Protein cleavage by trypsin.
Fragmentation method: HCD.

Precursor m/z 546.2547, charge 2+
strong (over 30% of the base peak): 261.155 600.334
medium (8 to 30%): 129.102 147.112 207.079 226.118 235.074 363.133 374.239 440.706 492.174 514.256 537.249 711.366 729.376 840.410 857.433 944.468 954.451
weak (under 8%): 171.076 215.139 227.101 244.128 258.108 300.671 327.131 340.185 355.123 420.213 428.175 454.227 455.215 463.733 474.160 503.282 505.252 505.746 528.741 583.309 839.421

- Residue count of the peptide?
  9 residues long.

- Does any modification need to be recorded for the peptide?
  Yes, modified as follows: oxidation on M1.

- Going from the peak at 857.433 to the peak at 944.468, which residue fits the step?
  The peaks are 87.035 apart, matching serine (S) with residue mass 87.032.

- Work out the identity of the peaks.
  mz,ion
129.102,y1-H2O
147.112,y1
171.076,b2-CH4SO
207.079,a2
227.101,EP internal
235.074,b2
244.128,y2-NH3
258.108,QE internal
261.155,y2
300.671,y5^2
340.185,PEI internal
363.133,b3
374.239,y3
420.213,y7-H2O^2
428.175,b4-CH4SO
454.227,PEIN internal
463.733,y8-H2O^2
474.160,b4-H2O
492.174,b4
503.282,y4
514.256,precursor-CH4SO^2
537.249,precursor-H2O^2
583.309,y5-NH3
600.334,y5
711.366,y6-H2O
729.376,y6
839.421,y7-H2O
840.410,y7-NH3
857.433,y7
944.468,y8

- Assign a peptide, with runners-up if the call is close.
  M[Oxidation]SQEPEINK, 99%

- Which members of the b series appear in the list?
  b2, b3 and b4.

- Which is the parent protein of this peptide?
  POTE ankyrin domain family member B2 (POTEB2, H3BUK9), residues 364 to 372 (other genes whose proteins hold it: 10).

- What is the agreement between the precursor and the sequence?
  theoretical_mz=546.2555; error=-1.5 ppm.